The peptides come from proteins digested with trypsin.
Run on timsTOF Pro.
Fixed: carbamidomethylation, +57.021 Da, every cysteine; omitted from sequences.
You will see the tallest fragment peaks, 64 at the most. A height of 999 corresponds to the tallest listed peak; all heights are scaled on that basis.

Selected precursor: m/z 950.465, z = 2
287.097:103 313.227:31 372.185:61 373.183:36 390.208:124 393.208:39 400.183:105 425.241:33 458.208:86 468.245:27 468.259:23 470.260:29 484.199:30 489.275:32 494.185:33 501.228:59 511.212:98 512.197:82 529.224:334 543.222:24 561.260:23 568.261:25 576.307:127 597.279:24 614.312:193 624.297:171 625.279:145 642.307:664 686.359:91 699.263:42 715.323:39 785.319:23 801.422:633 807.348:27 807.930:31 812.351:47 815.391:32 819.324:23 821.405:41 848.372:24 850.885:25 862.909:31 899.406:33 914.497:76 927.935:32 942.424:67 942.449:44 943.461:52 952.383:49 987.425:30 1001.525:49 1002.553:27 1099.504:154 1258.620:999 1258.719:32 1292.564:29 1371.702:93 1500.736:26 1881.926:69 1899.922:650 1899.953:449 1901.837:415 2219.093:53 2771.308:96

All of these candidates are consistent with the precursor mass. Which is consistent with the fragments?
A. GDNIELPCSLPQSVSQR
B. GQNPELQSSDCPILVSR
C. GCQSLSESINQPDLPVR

The answer is A. Matched b and y ions: 15 for A, 0 for B and 0 for C.

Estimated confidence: very strong
Matched peaks: {"390.208": "y3", "489.275": "y4", "576.307": "y5", "801.422": "y7", "914.497": "y8", "1001.525": "y9", "1258.620": "y11", "1371.702": "y12", "686.359": "y12^2", "1500.736": "y13", "287.097": "b3", "400.183": "b4", "529.224": "b5", "642.307": "b6", "1099.504": "b10", "373.183": "y3-NH3", "511.212": "b5-H2O", "512.197": "b5-NH3", "624.297": "b6-H2O", "625.279": "b6-NH3", "372.185": "a4", "501.228": "a5", "614.312": "a6", "1899.922": "prec", "458.208": "internal LPCS", "470.260": "internal NIEL"}